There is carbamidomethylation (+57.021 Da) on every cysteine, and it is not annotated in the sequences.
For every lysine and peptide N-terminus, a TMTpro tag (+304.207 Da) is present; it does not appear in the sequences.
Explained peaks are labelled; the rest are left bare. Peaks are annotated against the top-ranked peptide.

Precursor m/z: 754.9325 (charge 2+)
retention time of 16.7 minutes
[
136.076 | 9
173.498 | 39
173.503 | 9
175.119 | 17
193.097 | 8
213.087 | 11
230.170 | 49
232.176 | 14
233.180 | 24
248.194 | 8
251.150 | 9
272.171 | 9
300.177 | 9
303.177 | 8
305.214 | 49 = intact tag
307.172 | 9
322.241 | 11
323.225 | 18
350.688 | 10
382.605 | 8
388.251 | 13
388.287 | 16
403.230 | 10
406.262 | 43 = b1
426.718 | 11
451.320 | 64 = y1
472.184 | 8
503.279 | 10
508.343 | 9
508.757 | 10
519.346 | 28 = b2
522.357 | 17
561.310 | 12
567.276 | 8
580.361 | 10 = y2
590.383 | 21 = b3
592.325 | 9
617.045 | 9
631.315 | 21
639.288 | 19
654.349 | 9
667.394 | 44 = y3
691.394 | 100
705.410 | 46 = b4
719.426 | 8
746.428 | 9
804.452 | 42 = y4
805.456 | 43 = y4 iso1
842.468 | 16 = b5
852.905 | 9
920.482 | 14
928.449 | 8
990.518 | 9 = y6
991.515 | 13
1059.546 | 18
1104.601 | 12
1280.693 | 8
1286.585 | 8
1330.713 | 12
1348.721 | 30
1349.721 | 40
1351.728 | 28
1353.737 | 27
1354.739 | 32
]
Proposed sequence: TIADHSEK [secure]
Modifications: only the fixed ones
Precursor error: +0.9 ppm
Intensity explained: 33%
Bond coverage: 7 of 7
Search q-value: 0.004
Measured neutral mass: 1507.850 Da

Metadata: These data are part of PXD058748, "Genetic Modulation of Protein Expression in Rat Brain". Sample organism: Rattus norvegicus. The proteins underwent trypsin digestion. Data were collected with HCD fragmentation on Orbitrap Fusion.